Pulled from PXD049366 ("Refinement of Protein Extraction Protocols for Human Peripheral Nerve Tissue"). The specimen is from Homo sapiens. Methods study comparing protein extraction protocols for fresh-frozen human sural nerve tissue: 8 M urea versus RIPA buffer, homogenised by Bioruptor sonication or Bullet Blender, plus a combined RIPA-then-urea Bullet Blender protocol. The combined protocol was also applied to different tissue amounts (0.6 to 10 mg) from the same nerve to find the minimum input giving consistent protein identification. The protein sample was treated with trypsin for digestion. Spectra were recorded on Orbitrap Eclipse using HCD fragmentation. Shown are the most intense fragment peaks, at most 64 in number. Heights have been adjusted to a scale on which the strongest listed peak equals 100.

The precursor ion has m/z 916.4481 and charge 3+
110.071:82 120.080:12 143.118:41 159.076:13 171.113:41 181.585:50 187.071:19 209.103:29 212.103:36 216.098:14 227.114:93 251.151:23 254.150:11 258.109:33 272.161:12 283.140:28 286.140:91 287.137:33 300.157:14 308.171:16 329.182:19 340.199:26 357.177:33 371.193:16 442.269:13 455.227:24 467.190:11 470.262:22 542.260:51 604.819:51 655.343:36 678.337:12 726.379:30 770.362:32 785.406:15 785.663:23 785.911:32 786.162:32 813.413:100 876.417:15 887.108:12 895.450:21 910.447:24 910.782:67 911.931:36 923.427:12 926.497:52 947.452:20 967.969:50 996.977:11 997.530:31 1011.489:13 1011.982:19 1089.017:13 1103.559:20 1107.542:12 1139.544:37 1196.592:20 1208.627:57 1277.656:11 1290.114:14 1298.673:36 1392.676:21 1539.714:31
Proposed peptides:
#1 VADALTNAVAHVDDM[Oxidation]PNALSALSDLHA - 0.99
PTMs: oxidation on M15 | Theoretical neutral mass: 2746.3232 Da | Precursor mass error: -0.3 ppm | Cleavages seen: 17 of 26 | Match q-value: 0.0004 | Organism: Homo sapiens | Specificity: one end was not made by the enzyme | Order not fixed by the main ion series: V1-A2, N7-A10, H11-D13, P16-N17, A18-L19, H26-A27
Fragment annotation: y2 (227.114); y3 (340.199); y4 (455.227); y5 (542.260); y6 (655.343); y7 (726.379); y8 (813.413); y10 (997.530); y12 (1208.627); y12^2 (604.819); y13^2 (678.337); y21^2 (1089.017); y22^2 (1139.544); b2 (171.113); b3 (286.140); b4 (357.177); b5 (470.262); b10 (926.497); b13 (1277.656); b14 (1392.676); b15 (1539.714); b15^2 (770.362); b19^2 (967.969); b20^2 (1011.489); y2-18 (209.103); y22-64^2 (1107.542); a2 (143.118); a4 (329.182); a5 (442.269); precursor-18^3 (910.447); precursor-17^3 (910.782); internal SA (159.076); internal AD (187.071); internal PN (212.103); internal TN (216.098); internal LH (251.151); internal ALS-18 (254.150); internal ADA (258.109); internal ALS (272.161); internal PNA (283.140); internal TNA (287.137); internal DAL (300.157); internal VAH (308.171); internal ADAL (371.193); internal HVDD (467.190); imm. H (110.071); b20^2 M+1 (1011.982)